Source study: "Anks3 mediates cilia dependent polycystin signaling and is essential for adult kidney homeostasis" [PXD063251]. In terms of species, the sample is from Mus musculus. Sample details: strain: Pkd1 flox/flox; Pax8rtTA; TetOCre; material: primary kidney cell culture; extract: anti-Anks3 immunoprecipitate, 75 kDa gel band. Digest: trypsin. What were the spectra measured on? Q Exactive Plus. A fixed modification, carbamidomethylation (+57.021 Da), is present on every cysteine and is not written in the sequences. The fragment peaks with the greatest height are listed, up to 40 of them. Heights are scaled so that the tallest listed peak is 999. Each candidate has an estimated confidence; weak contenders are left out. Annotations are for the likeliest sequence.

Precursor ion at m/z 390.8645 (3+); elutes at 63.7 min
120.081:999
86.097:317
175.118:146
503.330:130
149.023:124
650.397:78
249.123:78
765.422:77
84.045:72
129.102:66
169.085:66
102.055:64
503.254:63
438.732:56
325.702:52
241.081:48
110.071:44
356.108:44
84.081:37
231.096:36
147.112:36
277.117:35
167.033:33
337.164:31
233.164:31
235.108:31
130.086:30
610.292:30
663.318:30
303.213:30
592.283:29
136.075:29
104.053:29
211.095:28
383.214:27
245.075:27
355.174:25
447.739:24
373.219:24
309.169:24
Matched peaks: 84.045 imm(E-H2O), 84.081 imm(K-NH3), 86.097 imm(L/I), 102.055 imm(E), 120.081 imm(F), 175.118 y1, 245.075 int(ED), 249.123 a2, 277.117 b2, 303.213 y2, 325.702 y5++, 373.219 y3-NH3, 383.214 y6++, 438.732 y7-H2O++, 447.739 y7++, 503.254 y8-H2O++, 503.330 y4, 650.397 y5, 765.422 y6
Likeliest peptide: FEEDFISKR (prob. 99%)
Mass error: -0.0 ppm
From protein: Sorting nexin-18 (Snx18, Q91ZR2)
Protein positions: 334-342
Organism: Mus musculus
Residues the ladder does not order: F1-E2, I6-S7